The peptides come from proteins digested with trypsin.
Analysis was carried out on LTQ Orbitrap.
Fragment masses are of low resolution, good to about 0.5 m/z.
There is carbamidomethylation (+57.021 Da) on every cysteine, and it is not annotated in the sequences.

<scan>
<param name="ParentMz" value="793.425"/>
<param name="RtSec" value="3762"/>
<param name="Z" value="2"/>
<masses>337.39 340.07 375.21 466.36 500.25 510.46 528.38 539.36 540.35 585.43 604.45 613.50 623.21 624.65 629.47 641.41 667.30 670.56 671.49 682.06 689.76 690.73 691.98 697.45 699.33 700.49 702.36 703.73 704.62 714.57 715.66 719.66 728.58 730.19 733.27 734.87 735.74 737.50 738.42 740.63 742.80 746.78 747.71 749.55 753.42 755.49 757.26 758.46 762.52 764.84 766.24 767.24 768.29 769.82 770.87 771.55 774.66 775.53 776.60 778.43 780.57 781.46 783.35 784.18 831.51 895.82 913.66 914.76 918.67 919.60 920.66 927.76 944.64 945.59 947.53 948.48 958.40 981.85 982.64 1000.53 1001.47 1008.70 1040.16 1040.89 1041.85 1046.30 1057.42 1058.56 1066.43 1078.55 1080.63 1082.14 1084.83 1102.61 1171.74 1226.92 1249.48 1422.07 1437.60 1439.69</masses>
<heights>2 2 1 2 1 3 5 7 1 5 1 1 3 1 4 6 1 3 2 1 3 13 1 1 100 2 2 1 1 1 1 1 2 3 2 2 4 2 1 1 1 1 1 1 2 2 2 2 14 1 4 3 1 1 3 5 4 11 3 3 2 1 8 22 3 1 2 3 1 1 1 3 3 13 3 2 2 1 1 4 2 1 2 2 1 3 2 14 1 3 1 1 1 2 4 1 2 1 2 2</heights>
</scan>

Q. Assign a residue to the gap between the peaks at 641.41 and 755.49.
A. Difference 114.08, in line with asparagine (N) (residue mass 114.04).

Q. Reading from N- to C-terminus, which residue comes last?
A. Residue: lysine (K).

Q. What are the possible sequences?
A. TSPEIINTTYEALK(+6), 0.99

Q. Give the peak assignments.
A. 699.33 (y(12)^2) | 784.18 (prec-H2O^2) | 1058.56 (y(9)) | 690.73 (y(12)-H2O^2) | 945.59 (y(8)) | 641.41 (b(6)) | 528.38 (b(5)) | 629.47 (y(5)) | 1171.74 (y(10)) | 831.51 (y(7)) | 510.46 (b(5)-H2O) | 755.49 (b(7))

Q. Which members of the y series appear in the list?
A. y5, y7, y8, y9, y10 and y12.

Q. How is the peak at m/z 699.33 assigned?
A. m/z 699.33 is identified as y(12)^2, representing the last 12 residues (PEIINTTYEALK), charge 2+.